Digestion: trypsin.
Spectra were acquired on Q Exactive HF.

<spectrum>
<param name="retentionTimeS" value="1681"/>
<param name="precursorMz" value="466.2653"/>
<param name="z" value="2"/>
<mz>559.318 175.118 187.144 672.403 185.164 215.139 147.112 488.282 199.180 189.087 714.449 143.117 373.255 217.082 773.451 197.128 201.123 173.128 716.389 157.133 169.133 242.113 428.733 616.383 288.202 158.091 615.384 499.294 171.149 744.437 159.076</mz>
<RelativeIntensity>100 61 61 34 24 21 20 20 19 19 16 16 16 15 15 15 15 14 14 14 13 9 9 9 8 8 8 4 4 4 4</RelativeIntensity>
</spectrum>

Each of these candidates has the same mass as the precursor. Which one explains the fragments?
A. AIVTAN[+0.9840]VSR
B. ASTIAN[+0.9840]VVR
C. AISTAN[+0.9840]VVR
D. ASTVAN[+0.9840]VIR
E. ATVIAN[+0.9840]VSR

B, which is ASTIAN[+0.9840]VVR. Matched b and y ions by option: 1 for A, 7 for B, 4 for C, 5 for D and 1 for E.

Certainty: 0.99
Explained peaks:
y5 559.318
y1 175.118
internal-TI-CO 187.144
y6 672.403
internal-TI 215.139
y4 488.282
internal-ST 189.087
y3 373.255
y7 773.451
internal-TI-H2O 197.128
b3-H2O 242.113
y1-NH3 158.091
b2 159.076